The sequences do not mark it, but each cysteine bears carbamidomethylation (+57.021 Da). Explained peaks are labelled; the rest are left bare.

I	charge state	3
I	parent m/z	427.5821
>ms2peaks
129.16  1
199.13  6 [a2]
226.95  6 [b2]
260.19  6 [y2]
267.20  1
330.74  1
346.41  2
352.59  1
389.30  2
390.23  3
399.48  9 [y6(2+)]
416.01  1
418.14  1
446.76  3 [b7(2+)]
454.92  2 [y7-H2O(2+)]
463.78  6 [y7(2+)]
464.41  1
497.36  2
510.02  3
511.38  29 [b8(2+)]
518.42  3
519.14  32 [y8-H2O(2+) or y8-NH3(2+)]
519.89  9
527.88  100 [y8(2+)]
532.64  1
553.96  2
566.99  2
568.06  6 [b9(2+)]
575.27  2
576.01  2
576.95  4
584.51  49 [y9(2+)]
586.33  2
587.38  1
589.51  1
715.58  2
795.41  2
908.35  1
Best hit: ILQEHRDELK - confident
Modifications: none
Elemental formula: C55H93N17O18
Theoretical neutral mass: 1279.6884 Da
Share of listed intensity explained: 83%
Bond coverage: 7 of 9
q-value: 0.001
Residues the ladder does not order: H5-D7

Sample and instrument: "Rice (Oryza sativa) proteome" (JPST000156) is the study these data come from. The specimen is from Oryza sativa. The sample: material: undifferentiated cultured cells; extract: tryptic digest; fraction: SCX fraction 5. Digestion was done with trypsin. Tandem mass spectra were obtained on LTQ Orbitrap. Low-resolution MS/MS; allow 0.5 m/z on fragment masses.